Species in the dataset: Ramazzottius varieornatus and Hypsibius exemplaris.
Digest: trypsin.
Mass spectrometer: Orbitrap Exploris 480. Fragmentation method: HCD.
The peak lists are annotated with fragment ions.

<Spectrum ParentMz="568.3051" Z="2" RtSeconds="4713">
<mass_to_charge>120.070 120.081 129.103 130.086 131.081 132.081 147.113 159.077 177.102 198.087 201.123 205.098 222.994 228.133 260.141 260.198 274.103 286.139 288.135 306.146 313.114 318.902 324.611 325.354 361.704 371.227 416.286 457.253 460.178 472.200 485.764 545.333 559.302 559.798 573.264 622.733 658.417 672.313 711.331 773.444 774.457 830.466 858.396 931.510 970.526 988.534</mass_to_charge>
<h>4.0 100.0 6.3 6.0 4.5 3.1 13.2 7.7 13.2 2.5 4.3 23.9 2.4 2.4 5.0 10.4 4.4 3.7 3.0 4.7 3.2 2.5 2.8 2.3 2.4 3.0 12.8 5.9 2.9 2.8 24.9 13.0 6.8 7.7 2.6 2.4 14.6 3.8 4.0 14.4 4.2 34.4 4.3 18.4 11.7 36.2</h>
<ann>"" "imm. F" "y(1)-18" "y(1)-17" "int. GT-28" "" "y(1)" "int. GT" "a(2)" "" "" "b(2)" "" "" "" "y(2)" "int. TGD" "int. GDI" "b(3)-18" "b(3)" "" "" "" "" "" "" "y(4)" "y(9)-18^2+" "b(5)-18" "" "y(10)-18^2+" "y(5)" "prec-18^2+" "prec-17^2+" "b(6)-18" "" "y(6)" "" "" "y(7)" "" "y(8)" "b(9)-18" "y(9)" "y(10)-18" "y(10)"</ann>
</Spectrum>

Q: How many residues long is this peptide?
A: 11 amino acid residues.

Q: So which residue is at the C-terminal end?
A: K, that is, lysine.

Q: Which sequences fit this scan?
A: FGTGDIEGVIK [high]

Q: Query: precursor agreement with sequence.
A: The theoretical m/z is 568.3033, which gives an error of +3.1 ppm.